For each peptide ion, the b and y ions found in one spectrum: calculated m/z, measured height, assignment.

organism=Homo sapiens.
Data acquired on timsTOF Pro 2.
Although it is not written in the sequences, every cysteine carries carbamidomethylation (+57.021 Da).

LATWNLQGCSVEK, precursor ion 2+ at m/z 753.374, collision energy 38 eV
276.1554;12.6 y2
286.1761;100.0 b3
462.2558;57.1 y4
472.2554;34.6 b4
586.2984;40.1 b5
622.2865;45.0 y5
679.3079;54.9 y6
699.3824;28.0 b6
807.3665;26.4 y7
827.4410;22.5 b7
884.4625;46.7 b8
920.4506;52.2 y8
1034.4935;97.8 y9
1044.4932;26.4 b9
1131.5251;11.5 b10
1220.5729;31.9 y10
1321.6205;23.6 y11
1359.6361;19.8 b12

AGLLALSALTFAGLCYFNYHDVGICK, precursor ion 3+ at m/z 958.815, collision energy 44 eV
242.1499;91.2 b3
307.1435;33.1 y2
355.2340;91.2 b4
420.2275;45.6 y3
426.2711;78.7 b5
477.2490;100.0 y4
539.3552;59.6 b6
553.2584;52.2 y9++
576.3174;44.1 y5
691.3444;26.5 y6
697.4243;82.4 b8
788.3396;82.4 y12++
810.5084;17.7 b9
828.4033;33.1 y7
844.8816;64.0 y13++
873.3923;62.5 y14++
908.9109;86.8 y15++
911.5560;69.1 b10
982.4451;69.9 y16++
991.4666;48.5 y8
1032.9690;53.7 y17++
1089.5110;36.8 y18++
1105.5095;22.8 y9
1125.0295;58.8 y19++
1129.6616;36.0 b12
1168.5455;82.4 y20++
1225.0876;41.2 y21++
1260.6062;58.1 y22++
1299.7671;14.7 b14
1317.1482;86.8 y23++
1415.6412;14.0 y11

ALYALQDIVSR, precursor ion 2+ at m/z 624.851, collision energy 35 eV
348.1918;87.6 b3
474.3035;47.9 y4
589.3304;40.5 y5
717.3890;100.0 y6
775.3985;17.4 b7
830.4730;30.6 y7
888.4825;38.8 b8
901.5101;33.9 y8
1064.5735;28.1 y9

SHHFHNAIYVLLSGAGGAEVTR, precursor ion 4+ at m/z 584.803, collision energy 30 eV
375.2350;40.8 y3
380.6673;100.0 b6++
554.2596;75.2 b9++
632.3362;64.0 y6
689.3577;25.6 y7
904.4483;88.8 y10
944.4485;58.4 b8